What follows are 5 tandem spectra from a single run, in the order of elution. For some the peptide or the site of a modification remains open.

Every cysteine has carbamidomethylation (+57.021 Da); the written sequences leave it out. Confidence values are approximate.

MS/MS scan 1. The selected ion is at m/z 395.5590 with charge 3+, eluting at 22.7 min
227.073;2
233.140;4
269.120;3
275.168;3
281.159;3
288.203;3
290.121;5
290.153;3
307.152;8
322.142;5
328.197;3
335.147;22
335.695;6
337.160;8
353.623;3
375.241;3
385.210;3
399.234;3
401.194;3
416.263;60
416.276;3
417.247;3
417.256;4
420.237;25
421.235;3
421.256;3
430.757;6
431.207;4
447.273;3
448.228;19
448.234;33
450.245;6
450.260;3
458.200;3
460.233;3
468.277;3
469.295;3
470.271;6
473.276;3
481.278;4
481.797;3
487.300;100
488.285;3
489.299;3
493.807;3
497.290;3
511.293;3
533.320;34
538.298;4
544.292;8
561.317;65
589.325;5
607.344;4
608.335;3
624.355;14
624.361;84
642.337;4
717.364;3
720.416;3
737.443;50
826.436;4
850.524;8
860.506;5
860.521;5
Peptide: HS[-18.0106]QLLHAGAIR (prob. 0.80)
Precursor neutral mass: 1183.655 Da
Interpreted peaks:
227.073;2 n/a
233.140;4 n/a
269.120;3 n/a
275.168;3 n/a
281.159;3 b5^2+
288.203;3 y2
290.121;5 n/a
290.153;3 n/a
307.152;8 a3
322.142;5 n/a
328.197;3 n/a
335.147;22 b3
335.695;6 n/a
337.160;8 int. HAGA
353.623;3 n/a
375.241;3 n/a
385.210;3 b7^2+
399.234;3 y4-17
401.194;3 n/a
416.263;60 y4
416.276;3 n/a
417.247;3 n/a
417.256;4 y8-17^2+
420.237;25 a4
421.235;3 n/a
421.256;3 n/a
430.757;6 n/a
431.207;4 b4-17
447.273;3 n/a
448.228;19 b4
448.234;33 n/a
450.245;6 n/a
450.260;3 n/a
458.200;3 n/a
460.233;3 n/a
468.277;3 n/a
469.295;3 n/a
470.271;6 y5-17
473.276;3 n/a
481.278;4 y9-17^2+
481.797;3 n/a
487.300;100 y5
488.285;3 n/a
489.299;3 n/a
493.807;3 n/a
497.290;3 n/a
511.293;3 n/a
533.320;34 a5
538.298;4 n/a
544.292;8 b5-17
561.317;65 b5
589.325;5 n/a
607.344;4 n/a
608.335;3 n/a
624.355;14 y6
624.361;84 n/a
642.337;4 n/a
717.364;3 n/a
720.416;3 y7-17
737.443;50 y7
826.436;4 b8
850.524;8 y8
860.506;5 n/a
860.521;5 n/a

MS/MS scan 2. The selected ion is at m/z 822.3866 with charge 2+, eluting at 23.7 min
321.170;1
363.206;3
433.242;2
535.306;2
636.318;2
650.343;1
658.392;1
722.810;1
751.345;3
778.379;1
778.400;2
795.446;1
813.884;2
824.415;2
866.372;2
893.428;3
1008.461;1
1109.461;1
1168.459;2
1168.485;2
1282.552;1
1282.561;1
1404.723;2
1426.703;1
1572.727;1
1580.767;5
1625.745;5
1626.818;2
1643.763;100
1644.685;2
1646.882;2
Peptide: KYTGWN[+0.9840]DNQIFEK (prob. 0.60)
Precursor neutral mass: 1642.759 Da
Interpreted peaks:
321.170;1 n/a
363.206;3 n/a
433.242;2 n/a
535.306;2 n/a
636.318;2 b5
650.343;1 n/a
658.392;1 n/a
722.810;1 n/a
751.345;3 b6
778.379;1 n/a
778.400;2 y6
795.446;1 n/a
813.884;2 precursor-17^2+
824.415;2 n/a
866.372;2 b7
893.428;3 y7
1008.461;1 y8
1109.461;1 n/a
1168.459;2 n/a
1168.485;2 n/a
1282.552;1 n/a
1282.561;1 n/a
1404.723;2 n/a
1426.703;1 n/a
1572.727;1 n/a
1580.767;5 n/a
1625.745;5 n/a
1626.818;2 n/a
1643.763;100 precursor
1644.685;2 n/a
1646.882;2 n/a

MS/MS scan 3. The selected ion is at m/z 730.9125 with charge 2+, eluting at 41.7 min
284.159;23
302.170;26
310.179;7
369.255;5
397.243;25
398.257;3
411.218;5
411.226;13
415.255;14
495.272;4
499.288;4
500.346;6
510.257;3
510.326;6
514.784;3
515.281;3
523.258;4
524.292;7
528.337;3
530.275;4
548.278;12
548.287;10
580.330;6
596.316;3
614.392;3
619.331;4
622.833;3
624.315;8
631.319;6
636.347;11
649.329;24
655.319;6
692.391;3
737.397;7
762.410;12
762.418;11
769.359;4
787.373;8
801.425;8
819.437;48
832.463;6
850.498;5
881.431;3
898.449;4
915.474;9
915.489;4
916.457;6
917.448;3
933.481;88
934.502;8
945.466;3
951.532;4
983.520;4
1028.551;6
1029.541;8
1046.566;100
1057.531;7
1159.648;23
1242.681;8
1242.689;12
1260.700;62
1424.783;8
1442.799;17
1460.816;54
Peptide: SITILNGLTHTYK (prob. 0.99)
Molecular formula: C66H109N17O20; Bond coverage: 10 of 12; Precursor neutral mass: 1459.810 Da; Specificity: one end was not made by the enzyme
Interpreted peaks:
284.159;23 b3-18
302.170;26 b3
310.179;7 y2
369.255;5 n/a
397.243;25 b4-18
398.257;3 n/a
411.218;5 n/a
411.226;13 y3
415.255;14 b4
495.272;4 n/a
499.288;4 n/a
500.346;6 a5
510.257;3 n/a
510.326;6 b5-18
514.784;3 y9-18^2+
515.281;3 y9-17^2+
523.258;4 n/a
524.292;7 n/a
528.337;3 b5
530.275;4 y4-18
548.278;12 n/a
548.287;10 y4
580.330;6 y10^2+
596.316;3 n/a
614.392;3 n/a
619.331;4 n/a
622.833;3 n/a
624.315;8 n/a
631.319;6 y5-18
636.347;11 n/a
649.329;24 y5
655.319;6 n/a
692.391;3 n/a
737.397;7 n/a
762.410;12 n/a
762.418;11 y6
769.359;4 n/a
787.373;8 n/a
801.425;8 y7-18
819.437;48 y7
832.463;6 n/a
850.498;5 n/a
881.431;3 n/a
898.449;4 n/a
915.474;9 y8-18
915.489;4 n/a
916.457;6 y8-17
917.448;3 n/a
933.481;88 y8
934.502;8 n/a
945.466;3 n/a
951.532;4 n/a
983.520;4 n/a
1028.551;6 y9-18
1029.541;8 y9-17
1046.566;100 y9
1057.531;7 n/a
1159.648;23 y10
1242.681;8 y11-18
1242.689;12 n/a
1260.700;62 y11
1424.783;8 n/a
1442.799;17 n/a
1460.816;54 precursor

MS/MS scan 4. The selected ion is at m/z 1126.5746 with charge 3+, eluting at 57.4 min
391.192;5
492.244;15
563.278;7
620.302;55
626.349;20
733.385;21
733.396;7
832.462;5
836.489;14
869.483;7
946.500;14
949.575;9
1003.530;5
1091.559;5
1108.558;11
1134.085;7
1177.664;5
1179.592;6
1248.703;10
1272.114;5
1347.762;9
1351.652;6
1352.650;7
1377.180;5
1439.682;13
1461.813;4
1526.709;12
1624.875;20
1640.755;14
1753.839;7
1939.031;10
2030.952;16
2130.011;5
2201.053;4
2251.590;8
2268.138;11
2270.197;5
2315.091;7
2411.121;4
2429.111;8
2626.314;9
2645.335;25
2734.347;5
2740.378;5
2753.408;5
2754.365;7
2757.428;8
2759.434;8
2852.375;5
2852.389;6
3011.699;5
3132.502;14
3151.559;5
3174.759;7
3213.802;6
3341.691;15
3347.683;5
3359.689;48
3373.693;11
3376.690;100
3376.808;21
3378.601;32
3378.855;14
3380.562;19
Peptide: ILPSNTPILNNAVNYINSSN[+0.9840]GAYNVIGATDTR (prob. 0.90)
Molecular formula: C146H233N41O51; Bond coverage: 21 of 31; Precursor neutral mass: 3376.702 Da
Interpreted peaks:
391.192;5 y3
492.244;15 y4
563.278;7 y5
620.302;55 y6
626.349;20 b6
733.385;21 y7
733.396;7 n/a
832.462;5 y8
836.489;14 b8
869.483;7 n/a
946.500;14 y9
949.575;9 b9
1003.530;5 n/a
1091.559;5 y10-18
1108.558;11 n/a
1134.085;7 n/a
1177.664;5 b11
1179.592;6 n/a
1248.703;10 b12
1272.114;5 n/a
1347.762;9 b13
1351.652;6 n/a
1352.650;7 y13
1377.180;5 n/a
1439.682;13 y14
1461.813;4 b14
1526.709;12 y15
1624.875;20 b15
1640.755;14 y16
1753.839;7 y17
1939.031;10 b18
2030.952;16 y19
2130.011;5 y20
2201.053;4 y21
2251.590;8 n/a
2268.138;11 n/a
2270.197;5 n/a
2315.091;7 y22
2411.121;4 y23-18
2429.111;8 y23
2626.314;9 n/a
2645.335;25 b25
2734.347;5 y26-18
2740.378;5 b26-18
2753.408;5 n/a
2754.365;7 n/a
2757.428;8 n/a
2759.434;8 n/a
2852.375;5 n/a
2852.389;6 n/a
3011.699;5 n/a
3132.502;14 n/a
3151.559;5 y30
3174.759;7 n/a
3213.802;6 n/a
3341.691;15 n/a
3347.683;5 n/a
3359.689;48 n/a
3373.693;11 n/a
3376.690;100 n/a
3376.808;21 n/a
3378.601;32 n/a
3378.855;14 n/a
3380.562;19 n/a

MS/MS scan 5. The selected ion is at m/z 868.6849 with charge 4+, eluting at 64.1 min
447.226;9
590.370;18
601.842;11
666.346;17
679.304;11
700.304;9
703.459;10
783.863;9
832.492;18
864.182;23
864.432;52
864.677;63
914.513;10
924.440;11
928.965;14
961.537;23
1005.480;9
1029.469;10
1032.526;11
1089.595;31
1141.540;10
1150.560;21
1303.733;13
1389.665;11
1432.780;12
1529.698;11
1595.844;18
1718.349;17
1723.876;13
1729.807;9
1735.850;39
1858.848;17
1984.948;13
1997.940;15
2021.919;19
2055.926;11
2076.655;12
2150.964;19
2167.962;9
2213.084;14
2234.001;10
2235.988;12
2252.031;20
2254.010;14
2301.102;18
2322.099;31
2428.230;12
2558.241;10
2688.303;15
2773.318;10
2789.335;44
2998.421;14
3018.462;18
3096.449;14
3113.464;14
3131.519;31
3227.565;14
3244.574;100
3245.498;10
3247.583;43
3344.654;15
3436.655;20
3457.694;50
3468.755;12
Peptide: QVLDNLTMEKSDLEMQ[+0.9840]YETLQEELMALKK (prob. 0.50) or QVLDNLTMEKSDLEMQYETLQEELMALKK isolated at M+1 (prob. 0.40)
Deamidation and a 13C precursor both add about 1 Da.
Precursor neutral mass: 3470.710 Da
Interpreted peaks for the first candidate:
447.226;9 n/a
590.370;18 y5
601.842;11 y10^2+
666.346;17 b6-17
679.304;11 n/a
700.304;9 n/a
703.459;10 y6
783.863;9 n/a
832.492;18 y7
864.182;23 precursor-18^4+
864.432;52 precursor-17^4+
864.677;63 precursor-17^4+ isotope
914.513;10 n/a
924.440;11 n/a
928.965;14 n/a
961.537;23 y8
1005.480;9 n/a
1029.469;10 n/a
1032.526;11 n/a
1089.595;31 y9
1141.540;10 y19-18^2+
1150.560;21 y19^2+
1303.733;13 y11
1389.665;11 n/a
1432.780;12 y12
1529.698;11 n/a
1595.844;18 y13
1718.349;17 n/a
1723.876;13 n/a
1729.807;9 b15-18
1735.850;39 n/a
1858.848;17 b16-18
1984.948;13 y16
1997.940;15 n/a
2021.919;19 b17-18
2055.926;11 n/a
2076.655;12 n/a
2150.964;19 b18-18
2167.962;9 n/a
2213.084;14 y18
2234.001;10 n/a
2235.988;12 n/a
2252.031;20 b19-18
2254.010;14 n/a
2301.102;18 n/a
2322.099;31 n/a
2428.230;12 y20
2558.241;10 n/a
2688.303;15 y22
2773.318;10 n/a
2789.335;44 y23
2998.421;14 y25-18
3018.462;18 n/a
3096.449;14 n/a
3113.464;14 y26-18
3131.519;31 y26
3227.565;14 y27-17
3244.574;100 y27
3245.498;10 n/a
3247.583;43 n/a
3344.654;15 n/a
3436.655;20 n/a
3457.694;50 n/a
3468.755;12 n/a

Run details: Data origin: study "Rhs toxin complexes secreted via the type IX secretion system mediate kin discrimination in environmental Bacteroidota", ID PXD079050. Sample source (organism): Chryseobacterium nematophagum. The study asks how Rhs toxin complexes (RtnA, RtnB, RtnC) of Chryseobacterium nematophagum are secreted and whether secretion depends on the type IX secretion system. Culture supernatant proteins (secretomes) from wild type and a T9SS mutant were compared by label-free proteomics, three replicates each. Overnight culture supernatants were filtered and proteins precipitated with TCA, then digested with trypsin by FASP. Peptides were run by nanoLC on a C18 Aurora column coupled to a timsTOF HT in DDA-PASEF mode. Sample details: material: culture supernatant (secreted proteins); time: overnight culture; extract: TCA precipitation. Enzymatic digestion was performed using trypsin. Instrument: timsTOF HT.